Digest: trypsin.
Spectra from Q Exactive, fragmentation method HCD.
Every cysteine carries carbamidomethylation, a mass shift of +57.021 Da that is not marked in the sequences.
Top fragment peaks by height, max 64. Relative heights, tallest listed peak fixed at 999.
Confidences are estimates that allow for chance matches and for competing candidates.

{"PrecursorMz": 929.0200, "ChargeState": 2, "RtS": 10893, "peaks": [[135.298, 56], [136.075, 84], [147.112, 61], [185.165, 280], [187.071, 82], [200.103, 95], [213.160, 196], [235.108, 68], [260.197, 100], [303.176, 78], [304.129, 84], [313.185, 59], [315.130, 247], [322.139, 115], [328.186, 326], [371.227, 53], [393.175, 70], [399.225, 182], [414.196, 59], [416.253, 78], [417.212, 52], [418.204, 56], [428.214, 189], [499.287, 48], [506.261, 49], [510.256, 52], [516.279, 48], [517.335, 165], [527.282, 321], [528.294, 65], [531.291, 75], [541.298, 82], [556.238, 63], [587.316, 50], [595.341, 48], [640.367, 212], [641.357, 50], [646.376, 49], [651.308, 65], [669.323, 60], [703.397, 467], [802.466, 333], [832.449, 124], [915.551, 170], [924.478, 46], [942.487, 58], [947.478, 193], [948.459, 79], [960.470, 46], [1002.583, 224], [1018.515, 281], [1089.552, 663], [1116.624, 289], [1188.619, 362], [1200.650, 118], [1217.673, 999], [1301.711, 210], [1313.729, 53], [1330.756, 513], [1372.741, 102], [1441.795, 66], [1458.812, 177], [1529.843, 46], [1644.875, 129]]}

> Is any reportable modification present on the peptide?
No modification to report.

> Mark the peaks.
y1 = 147.112; a2 = 185.165; int DA = 187.071; int AQ = 200.103; b2 = 213.160; y2 = 260.197; int AQI = 313.185; int DAQ = 315.130; b3 = 328.186; a4 = 371.227; b4 = 399.225; int VDAQ = 414.196; int DAQI = 428.214; a5 = 499.287; b5-NH3 = 510.256; y5 = 517.335; b5 = 527.282; b6 = 640.367; y6 = 646.376; y7 = 703.397; y8 = 802.466; y9 = 915.551; b9-H2O = 924.478; b9 = 942.487; y10 = 1002.583; y11 = 1116.624; y12-NH3 = 1200.650; y12 = 1217.673; y13-NH3 = 1313.729; y13 = 1330.756; y14-NH3 = 1441.795; y14 = 1458.812; y15 = 1529.843; y16 = 1644.875

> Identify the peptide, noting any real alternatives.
{"LVDAQITNSIVGEGSILK": 0.99}
Likely interfering peptide: YASYALVAADSTILNER/2 at m/z 928.97, with b2 = 235.108; b3 = 322.139; y3 = 418.204; y4 = 531.291; b5 = 556.238; b6 = 669.323; y7 = 832.449; y8 = 947.478; y9 = 1018.515; y10 = 1089.552; y11 = 1188.619; y12 = 1301.711; y13 = 1372.741